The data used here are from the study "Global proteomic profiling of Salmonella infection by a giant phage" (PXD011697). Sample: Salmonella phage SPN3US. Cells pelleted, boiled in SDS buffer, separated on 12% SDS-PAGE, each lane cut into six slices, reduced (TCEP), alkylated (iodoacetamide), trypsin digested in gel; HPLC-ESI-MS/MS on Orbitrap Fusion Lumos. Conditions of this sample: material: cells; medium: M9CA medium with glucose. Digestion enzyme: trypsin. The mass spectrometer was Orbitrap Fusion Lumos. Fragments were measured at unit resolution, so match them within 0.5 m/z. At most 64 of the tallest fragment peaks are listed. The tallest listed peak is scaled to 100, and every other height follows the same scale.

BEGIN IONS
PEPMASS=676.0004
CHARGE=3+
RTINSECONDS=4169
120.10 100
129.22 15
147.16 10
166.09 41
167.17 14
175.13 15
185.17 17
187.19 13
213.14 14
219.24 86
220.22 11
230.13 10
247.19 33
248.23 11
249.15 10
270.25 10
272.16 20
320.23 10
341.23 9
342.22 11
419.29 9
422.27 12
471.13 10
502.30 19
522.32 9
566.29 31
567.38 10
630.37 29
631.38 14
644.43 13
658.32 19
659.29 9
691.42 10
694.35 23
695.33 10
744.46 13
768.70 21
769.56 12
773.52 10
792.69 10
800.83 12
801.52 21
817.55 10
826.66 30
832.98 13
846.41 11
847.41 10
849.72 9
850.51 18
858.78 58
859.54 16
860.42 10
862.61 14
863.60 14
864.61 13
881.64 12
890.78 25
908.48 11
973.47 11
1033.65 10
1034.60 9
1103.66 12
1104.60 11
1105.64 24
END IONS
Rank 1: FVDYRPVLDNLQM(+15.99)M(+15.99)PR
Confidence: very strong
Formula: C89H140N24O26S2
Calculated mass: 2024.9812 Da
Precursor mass error: -0.9 ppm
Matched intensity: 36%
Bonds covered: 9 of 15
Source protein: Lipoprotein (SPN3US_0159, G5DEQ2)
Position in protein: 49-64
Taxon: Salmonella phage
Measured neutral mass: 2024.979 Da
Stretches of unproven order: F1-V2, Y4-R5, P6-D9, N10-L11
Peak annotations: 120.10 imm F, 219.24 a(2), 247.19 b(2), 566.29 y(4), 890.78 y(14)²⁺, 1105.64 b(9), 694.35 y(5), 272.16 y(2), 175.13 y(1), 832.98 y(13)²⁺, 695.33 y(5) 13C, 567.38 y(4) 13C, 341.23 b(5)²⁺, 419.29 y(3)